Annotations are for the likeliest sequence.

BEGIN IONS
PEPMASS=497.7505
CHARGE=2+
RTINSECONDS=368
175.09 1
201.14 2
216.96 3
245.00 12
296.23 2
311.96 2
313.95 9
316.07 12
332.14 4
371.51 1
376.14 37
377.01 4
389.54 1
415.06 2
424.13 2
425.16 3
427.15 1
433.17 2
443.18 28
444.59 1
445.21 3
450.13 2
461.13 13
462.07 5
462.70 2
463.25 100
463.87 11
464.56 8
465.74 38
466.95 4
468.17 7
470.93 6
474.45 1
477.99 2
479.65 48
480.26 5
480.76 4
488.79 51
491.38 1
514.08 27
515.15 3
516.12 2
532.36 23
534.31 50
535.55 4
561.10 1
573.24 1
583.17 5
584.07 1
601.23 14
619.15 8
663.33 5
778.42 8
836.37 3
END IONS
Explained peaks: {"376.14": "y1", "463.25": "y2", "534.31": "y3", "663.33": "y4", "778.42": "y5", "216.96": "b2", "461.13": "b4", "619.15": "b6", "445.21": "y2-H2O", "313.95": "b3-H2O", "443.18": "b4-H2O", "514.08": "b5-H2O", "601.23": "b6-H2O", "488.79": "prec-H2O^2+", "377.01": "y1 13C", "462.07": "b4 13C"}
Candidate peptides:
1. ESDEASK[+229.1629] - 99%
Chemical formula: C37[13C]4H68N9[15N]O18 | Mass error: +4.7 ppm | Backbone bonds with an ion: 5 of 6 | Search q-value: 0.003 | From protein: Chaperone protein ClpB (clpB, P63285) | Residues: 432-438 | Taxon: Escherichia coli | Neutral mass: 993.486 Da | Residues whose order the peaks leave open: E1-S2

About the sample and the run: Sample source (organism): Escherichia coli. Sample details: strain: DH5-alpha; material: cell lysate digest; medium: LB broth. Enzyme: trypsin. Acquired on Orbitrap Fusion with CID. Fragment masses are of low resolution, good to about 0.5 m/z.